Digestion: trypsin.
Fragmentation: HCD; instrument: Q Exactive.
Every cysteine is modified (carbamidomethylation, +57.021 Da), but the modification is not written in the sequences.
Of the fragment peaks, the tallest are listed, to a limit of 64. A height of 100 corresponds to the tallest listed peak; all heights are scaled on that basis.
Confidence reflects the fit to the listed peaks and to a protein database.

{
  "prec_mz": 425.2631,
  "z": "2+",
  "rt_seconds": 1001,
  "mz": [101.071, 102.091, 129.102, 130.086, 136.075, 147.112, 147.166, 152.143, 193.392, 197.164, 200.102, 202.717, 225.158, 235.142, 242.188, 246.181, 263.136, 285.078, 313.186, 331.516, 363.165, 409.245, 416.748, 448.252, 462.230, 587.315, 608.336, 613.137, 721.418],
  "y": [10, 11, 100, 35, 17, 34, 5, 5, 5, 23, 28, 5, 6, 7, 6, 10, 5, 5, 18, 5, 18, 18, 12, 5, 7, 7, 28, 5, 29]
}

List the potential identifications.
KLAQYVK 0.98

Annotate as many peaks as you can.
101.07 [imm Q]; 129.10 [y1-H2O]; 130.09 [y1-NH3]; 136.08 [imm Y]; 147.11 [y1]; 200.10 [internal AQ]; 225.16 [b2-NH3]; 242.19 [b2]; 246.18 [y2]; 313.19 [internal LAQ]; 363.17 [internal AQY]; 409.25 [y3]; 416.75 [p-NH3²⁺]; 462.23 [internal AQYV]; 587.32 [b5-NH3]; 608.34 [y5]; 721.42 [y6]